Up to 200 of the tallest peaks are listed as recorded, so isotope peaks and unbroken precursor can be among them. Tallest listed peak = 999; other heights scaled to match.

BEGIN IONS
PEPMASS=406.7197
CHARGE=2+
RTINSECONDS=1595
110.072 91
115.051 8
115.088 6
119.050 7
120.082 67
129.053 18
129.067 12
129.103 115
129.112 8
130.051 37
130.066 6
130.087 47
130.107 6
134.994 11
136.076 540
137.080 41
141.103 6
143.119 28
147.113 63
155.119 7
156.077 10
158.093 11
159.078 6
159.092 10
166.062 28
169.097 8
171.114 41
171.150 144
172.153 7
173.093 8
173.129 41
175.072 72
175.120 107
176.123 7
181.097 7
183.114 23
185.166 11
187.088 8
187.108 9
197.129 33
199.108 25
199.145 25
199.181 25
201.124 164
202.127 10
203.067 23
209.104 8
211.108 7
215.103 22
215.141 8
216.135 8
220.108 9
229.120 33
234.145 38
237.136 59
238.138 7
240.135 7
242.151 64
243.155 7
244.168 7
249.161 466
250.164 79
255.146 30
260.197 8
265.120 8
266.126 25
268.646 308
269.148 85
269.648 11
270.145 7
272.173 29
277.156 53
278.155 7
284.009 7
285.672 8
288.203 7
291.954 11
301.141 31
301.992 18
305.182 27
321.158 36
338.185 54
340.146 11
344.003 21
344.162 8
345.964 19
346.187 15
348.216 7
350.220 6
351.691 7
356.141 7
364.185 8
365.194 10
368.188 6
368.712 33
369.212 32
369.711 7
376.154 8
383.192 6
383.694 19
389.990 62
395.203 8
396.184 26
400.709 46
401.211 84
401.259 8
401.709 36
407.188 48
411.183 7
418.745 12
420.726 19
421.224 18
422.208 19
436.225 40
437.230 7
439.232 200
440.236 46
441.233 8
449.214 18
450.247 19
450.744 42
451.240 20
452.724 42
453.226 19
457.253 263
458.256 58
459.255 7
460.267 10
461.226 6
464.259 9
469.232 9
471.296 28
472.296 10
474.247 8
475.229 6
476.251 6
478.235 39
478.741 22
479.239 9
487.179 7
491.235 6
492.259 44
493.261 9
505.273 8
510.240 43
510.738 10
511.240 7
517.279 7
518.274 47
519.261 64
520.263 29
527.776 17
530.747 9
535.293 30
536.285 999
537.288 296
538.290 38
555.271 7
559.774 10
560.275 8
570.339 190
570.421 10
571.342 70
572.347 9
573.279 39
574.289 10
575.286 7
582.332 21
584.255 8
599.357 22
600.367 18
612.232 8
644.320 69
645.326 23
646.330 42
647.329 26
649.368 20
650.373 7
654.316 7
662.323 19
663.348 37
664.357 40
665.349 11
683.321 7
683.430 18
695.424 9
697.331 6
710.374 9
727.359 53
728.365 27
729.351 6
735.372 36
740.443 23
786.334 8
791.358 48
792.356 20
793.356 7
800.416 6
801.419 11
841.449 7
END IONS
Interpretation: YLPTYR [confident]
Modified residues: none; Mass error: +2.5 ppm; Protein: Myeloperoxidase (MPO, P05164); Residues: 475-480; Organism: Homo sapiens; Residues whose order the peaks leave open: none
Annotated peaks:
| m/z | ion |
|---|---|
| 175.120 | y1+ |
| 338.185 | y2+ |
| 439.232 | y3+ |
| 536.285 | y4+ |
| 268.646 | y4++ |
| 649.368 | y5+ |
| 277.156 | b2+ |
| 158.093 | y1-NH3+ |
| 321.158 | y2-NH3+ |
| 421.224 | y3-H2O+ |
| 422.208 | y3-NH3+ |
| 518.274 | y4-H2O+ |
| 519.261 | y4-NH3+ |
| 249.161 | a2+ |
| 171.114 | int(PT-CO) |
| 181.097 | int(PT-H2O) |
| 199.108 | int(PT) |
| 265.120 | int(TY) |
| 136.076 | immonium Y |
| 137.080 | immonium Y isotope |
| 176.123 | y1+ isotope |
| 250.164 | a2+ isotope |
| 269.148 | y4++ isotope |
| 269.648 | y4++ 2nd isotope |
| 440.236 | y3+ isotope |
| 520.263 | y4-NH3+ isotope |
| 537.288 | y4+ isotope |
| 538.290 | y4+ 2nd isotope |
| 650.373 | y5+ isotope |

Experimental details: The sample is from Homo sapiens. Peptides were generated by digestion with trypsin. Frag. method: HCD.